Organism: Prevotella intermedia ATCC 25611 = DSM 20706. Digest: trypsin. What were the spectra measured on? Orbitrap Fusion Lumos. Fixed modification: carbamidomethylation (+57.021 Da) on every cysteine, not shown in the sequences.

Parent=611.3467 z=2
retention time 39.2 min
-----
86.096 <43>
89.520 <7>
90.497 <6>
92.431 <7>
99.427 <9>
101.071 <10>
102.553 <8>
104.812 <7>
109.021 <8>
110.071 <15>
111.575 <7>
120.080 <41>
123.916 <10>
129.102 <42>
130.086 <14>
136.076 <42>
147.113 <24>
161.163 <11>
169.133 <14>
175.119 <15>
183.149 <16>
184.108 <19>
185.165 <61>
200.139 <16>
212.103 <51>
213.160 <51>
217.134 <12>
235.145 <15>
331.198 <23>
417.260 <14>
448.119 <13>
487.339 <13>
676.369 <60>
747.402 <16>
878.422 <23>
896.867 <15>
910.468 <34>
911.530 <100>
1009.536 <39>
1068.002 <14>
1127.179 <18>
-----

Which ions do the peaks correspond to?
147.113 y1 +K, 331.198 y3 +SP, 676.369 y6 +PTF, 747.402 y7 +A, 910.468 y8 +Y, 1009.536 y9 +V, 213.160 b2 +IV, 129.102 y1-H2O, 130.086 y1-NH3, 185.165 a2, 86.096 L/I immonium, 120.080 F immonium, 136.076 Y immonium

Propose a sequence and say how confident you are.
- IVVYAPTFSPK: very high